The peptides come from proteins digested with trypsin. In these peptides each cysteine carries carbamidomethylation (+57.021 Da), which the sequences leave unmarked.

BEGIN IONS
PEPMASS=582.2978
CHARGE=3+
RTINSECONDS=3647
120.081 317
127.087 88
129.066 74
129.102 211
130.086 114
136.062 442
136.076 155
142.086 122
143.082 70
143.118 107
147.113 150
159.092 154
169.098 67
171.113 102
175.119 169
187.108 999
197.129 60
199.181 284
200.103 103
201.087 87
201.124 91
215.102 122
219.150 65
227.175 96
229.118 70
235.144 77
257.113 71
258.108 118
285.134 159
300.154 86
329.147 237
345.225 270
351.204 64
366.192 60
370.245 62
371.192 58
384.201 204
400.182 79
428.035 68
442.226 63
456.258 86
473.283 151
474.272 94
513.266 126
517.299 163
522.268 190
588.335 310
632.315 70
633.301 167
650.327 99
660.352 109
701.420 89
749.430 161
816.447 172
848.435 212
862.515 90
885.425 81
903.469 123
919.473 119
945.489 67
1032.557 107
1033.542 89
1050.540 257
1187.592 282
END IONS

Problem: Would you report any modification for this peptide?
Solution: No reportable modification.

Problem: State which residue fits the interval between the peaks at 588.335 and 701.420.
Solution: The interval measures 113.085 and matches leucine or isoleucine (L/I), residue mass 113.084.

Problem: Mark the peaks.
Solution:
y1 +K: 147.113
y4 +EQI: 517.299
y5 +A: 588.335
y6 +L: 701.420
y7 +D: 816.447
y8 +E: 945.489
b2 +AA: 143.082
b3 +G: 200.103
b5 +AE: 400.182
b6 +L: 513.266
y1-H2O: 129.102
y1-NH3: 130.086
y3-H2O: 370.245

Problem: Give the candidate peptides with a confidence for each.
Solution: AAGAELVGMEDLAEQIK - confident

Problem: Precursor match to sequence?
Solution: Error +0.2 ppm vs. calculated m/z 582.2977.

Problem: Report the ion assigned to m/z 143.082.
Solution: m/z 143.082 is due to b2, that is, the first 2 residues (AA), charge 1+.

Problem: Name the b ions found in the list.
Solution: b2, b3, b5 and b6.

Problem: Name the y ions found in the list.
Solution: y1, y4, y5, y6, y7 and y8.